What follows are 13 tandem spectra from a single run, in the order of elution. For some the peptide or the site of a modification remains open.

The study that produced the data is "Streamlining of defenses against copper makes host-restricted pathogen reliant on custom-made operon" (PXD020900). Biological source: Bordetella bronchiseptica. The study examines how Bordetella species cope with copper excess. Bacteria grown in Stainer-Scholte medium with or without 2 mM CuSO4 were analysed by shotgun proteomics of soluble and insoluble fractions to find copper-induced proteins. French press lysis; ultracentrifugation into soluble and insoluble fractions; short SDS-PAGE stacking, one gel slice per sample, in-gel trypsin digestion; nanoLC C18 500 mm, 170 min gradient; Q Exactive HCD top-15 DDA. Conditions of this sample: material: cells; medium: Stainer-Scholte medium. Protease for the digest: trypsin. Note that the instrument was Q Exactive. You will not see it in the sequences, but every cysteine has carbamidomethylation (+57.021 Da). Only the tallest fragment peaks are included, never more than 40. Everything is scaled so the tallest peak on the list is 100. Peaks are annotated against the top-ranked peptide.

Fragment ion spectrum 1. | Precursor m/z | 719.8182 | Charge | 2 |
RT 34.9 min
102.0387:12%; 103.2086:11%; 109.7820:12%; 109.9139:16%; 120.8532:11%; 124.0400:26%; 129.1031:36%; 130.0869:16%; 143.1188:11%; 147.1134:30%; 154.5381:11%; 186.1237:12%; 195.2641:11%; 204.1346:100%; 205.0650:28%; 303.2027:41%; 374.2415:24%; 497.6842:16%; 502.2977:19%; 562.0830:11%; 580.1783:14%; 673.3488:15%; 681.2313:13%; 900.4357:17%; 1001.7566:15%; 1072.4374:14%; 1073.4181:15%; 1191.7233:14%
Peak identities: y2 at 204.1346 | y1-H2O at 129.1031 | y1 at 147.1134 | b2 at 205.0650 | y1-NH3 at 130.0869 | y2-H2O at 186.1237
Proposed sequence: GM[Oxidation]VQGM[Oxidation]EDIAGGGGK (prob. 40%)

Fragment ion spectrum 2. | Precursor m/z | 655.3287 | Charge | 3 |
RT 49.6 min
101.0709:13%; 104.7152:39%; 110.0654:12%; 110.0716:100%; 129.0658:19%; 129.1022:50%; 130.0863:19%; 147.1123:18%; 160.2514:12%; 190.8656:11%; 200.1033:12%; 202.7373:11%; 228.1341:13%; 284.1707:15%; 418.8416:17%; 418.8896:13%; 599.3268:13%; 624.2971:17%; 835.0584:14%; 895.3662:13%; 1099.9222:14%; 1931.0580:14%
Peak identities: no assignments
Proposed sequence: no peptide assigned

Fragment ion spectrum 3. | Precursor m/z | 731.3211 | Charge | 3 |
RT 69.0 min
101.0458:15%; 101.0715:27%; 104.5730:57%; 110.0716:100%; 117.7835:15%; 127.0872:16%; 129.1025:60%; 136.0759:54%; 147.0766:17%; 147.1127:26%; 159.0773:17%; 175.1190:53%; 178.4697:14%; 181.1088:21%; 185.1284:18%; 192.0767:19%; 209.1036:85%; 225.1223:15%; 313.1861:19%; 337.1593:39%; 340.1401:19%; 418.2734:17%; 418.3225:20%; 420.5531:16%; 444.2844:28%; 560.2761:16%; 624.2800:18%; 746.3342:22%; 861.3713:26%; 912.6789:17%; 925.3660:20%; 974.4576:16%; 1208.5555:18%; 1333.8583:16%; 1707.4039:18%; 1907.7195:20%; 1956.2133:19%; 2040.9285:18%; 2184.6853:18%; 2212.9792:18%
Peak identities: imm. H at 110.0716 | b2 at 209.1036 | imm. Y at 136.0759 | y1 at 175.1190 | b3 at 337.1593 | imm. Q at 101.0715 | y8-CH4SO at 861.3713 | a2 at 181.1088 | y8 at 925.3660 | y5 at 624.2800 | y11-CH4SO at 1208.5555 | y5-CH4SO at 560.2761 | y9-CH4SO at 974.4576
Proposed sequence: AHQPEHGYYAIDADTSM[Oxidation]NR (prob. 85%)
Calculated mass: 2190.9389 Da
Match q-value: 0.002
Protein: Histone deacetylase family protein (L490_3313, A0ABR4RB88)

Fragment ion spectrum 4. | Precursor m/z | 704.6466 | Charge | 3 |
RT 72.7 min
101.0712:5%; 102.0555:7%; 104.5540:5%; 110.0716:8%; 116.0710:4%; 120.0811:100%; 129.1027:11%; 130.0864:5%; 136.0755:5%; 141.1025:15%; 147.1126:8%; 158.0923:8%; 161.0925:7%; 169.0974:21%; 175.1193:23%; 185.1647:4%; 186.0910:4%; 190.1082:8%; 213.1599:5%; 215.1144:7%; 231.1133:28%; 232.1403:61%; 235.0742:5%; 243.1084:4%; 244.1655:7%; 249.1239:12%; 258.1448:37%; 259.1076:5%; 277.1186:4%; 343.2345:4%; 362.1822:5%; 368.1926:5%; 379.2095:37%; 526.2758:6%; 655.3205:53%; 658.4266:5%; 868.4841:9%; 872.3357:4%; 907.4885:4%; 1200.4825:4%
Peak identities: no assignments
Proposed sequence: no reliable match

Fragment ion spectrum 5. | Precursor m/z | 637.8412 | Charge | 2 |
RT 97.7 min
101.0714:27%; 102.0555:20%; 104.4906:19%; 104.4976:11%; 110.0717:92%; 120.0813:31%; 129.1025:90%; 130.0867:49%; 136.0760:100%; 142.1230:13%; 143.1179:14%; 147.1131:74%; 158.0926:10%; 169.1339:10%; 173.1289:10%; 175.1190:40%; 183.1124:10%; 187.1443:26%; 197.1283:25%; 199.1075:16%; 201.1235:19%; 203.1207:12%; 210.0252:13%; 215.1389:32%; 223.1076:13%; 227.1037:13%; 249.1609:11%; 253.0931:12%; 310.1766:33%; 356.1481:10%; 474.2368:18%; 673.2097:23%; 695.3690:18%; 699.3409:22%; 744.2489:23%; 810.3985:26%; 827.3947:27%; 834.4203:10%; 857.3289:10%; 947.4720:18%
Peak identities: no assignments
Proposed sequence: not identified

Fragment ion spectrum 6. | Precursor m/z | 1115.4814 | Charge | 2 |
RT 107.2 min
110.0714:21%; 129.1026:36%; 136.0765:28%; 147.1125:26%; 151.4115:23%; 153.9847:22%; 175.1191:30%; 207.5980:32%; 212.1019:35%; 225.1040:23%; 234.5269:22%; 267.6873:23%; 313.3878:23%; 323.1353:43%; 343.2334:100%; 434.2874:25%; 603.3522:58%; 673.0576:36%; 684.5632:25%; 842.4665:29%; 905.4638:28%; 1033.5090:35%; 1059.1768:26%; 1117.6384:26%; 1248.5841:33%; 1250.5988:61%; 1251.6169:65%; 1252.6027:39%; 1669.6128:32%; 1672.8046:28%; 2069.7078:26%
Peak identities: y3 at 343.2334 | y5 at 603.3522 | y1-H2O at 129.1026 | y10 at 1033.5090 | b2-H2O at 212.1019 | y12 at 1248.5841 | imm. Y at 136.0765 | y8 at 905.4638 | y1 at 147.1125
Proposed sequence: QTQEGYDCNTGAAACPYPVK (prob. 90%)
Calculated mass: 2228.9467 Da
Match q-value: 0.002
Protein: ABC transporter, substrate-binding protein, family 7 (L490_2820, A0ABR4RCW3)

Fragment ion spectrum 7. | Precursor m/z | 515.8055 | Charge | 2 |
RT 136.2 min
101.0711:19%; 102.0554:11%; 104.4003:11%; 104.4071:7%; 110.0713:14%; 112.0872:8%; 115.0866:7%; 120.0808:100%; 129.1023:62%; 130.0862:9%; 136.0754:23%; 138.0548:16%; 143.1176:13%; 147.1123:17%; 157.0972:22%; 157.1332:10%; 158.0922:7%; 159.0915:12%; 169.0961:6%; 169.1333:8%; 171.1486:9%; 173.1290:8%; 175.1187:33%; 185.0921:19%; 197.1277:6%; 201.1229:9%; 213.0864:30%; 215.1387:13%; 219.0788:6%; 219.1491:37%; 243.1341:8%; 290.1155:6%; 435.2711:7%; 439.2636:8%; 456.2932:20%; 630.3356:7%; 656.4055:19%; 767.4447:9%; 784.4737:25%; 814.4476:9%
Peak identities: imm. F at 120.0808 | a2 at 219.1491 | y1 at 175.1187 | y7 at 784.4737 | y4 at 456.2932 | imm. Q at 101.0711 | y6 at 656.4055 | y7-NH3 at 767.4447 | y4-NH3 at 439.2636 | imm. R-NH3 at 112.0872 | y1-NH3 at 158.0922
Proposed sequence: FVQSLPALR (prob. 85%)
Calculated mass: 1029.5971 Da
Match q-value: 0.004
Protein: Transcriptional regulator, IclR family, C-terminal domain protein (L490_4578, A0ABR4RLS4)

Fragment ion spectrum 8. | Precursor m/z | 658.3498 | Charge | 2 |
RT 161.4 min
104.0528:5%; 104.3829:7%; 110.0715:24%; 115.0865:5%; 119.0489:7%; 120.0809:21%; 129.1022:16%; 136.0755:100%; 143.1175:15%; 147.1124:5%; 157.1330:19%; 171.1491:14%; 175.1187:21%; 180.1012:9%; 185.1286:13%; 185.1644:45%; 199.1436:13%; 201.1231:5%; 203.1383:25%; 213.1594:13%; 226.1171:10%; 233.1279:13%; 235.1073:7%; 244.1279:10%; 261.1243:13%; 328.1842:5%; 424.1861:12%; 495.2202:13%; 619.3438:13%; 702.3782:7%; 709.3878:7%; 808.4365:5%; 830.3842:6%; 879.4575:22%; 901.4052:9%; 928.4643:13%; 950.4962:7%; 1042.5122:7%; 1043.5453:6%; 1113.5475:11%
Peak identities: y1 at 175.1187 | imm. F at 120.0809 | b3 at 226.1171 | y6 at 702.3782
Proposed sequence: APGAVFADADLLR (prob. 35%)

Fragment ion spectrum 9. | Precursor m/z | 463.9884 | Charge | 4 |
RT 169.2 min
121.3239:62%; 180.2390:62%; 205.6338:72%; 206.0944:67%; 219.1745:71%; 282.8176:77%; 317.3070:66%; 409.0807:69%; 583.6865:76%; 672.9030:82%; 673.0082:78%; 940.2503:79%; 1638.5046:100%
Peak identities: y12 2+ at 672.9030
Proposed sequence: DDYDIFADLAGRLGRR (prob. 45%)

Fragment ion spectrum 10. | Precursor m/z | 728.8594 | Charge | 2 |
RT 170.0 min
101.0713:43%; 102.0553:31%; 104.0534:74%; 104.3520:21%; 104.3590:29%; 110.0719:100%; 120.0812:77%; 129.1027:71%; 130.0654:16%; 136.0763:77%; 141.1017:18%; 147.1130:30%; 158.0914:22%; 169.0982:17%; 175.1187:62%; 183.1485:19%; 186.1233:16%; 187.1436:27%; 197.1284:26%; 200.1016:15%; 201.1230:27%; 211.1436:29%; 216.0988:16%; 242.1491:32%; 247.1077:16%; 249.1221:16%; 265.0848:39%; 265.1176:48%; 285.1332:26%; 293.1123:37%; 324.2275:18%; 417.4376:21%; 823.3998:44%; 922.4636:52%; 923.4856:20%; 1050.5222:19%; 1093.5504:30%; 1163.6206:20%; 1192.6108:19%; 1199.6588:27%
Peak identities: no assignments
Proposed sequence: no peptide assigned

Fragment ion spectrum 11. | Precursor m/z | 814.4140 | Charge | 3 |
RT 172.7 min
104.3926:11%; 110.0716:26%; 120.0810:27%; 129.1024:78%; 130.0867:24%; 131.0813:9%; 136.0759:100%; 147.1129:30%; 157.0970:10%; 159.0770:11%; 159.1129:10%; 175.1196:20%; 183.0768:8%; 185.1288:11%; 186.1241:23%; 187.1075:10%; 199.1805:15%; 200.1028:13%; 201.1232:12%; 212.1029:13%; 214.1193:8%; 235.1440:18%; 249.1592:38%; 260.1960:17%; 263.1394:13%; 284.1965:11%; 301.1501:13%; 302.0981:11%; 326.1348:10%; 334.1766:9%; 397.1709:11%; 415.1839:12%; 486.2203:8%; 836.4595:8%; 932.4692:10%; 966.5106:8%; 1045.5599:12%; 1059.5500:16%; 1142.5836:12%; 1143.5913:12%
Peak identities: no assignments
Proposed sequence: no confident match

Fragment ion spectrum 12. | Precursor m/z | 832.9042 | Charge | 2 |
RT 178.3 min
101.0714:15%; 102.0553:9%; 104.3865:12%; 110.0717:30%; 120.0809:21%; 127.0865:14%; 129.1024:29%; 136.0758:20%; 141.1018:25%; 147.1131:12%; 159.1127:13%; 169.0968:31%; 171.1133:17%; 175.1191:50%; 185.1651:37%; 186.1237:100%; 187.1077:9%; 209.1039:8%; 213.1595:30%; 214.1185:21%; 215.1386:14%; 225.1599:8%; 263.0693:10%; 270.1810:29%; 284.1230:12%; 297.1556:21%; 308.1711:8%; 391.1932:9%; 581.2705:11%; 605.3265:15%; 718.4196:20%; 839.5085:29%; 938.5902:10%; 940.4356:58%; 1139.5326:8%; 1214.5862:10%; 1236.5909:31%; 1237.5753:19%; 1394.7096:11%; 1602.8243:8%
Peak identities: y8 at 940.4356 | y1 at 175.1191 | a2 at 185.1651 | y11 at 1236.5909 | b2 at 213.1595 | int. PAQ at 297.1556 | imm. F at 120.0809 | imm. Q at 101.0714 | int. DPA at 284.1230 | y10 at 1139.5326
Proposed sequence: VLTDPAQPMTASMFR (prob. 75%)

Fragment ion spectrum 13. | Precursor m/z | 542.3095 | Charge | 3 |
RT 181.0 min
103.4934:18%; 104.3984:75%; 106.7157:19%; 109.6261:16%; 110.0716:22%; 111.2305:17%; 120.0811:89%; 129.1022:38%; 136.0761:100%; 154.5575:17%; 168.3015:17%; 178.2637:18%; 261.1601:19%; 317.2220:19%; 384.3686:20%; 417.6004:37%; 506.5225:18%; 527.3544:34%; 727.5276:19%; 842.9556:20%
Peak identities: imm. Y at 136.0761 | y1-H2O at 129.1022 | y5 at 527.3544 | y3 at 317.2220
Proposed sequence: KLAGGIYTYMPLGLK (prob. 60%)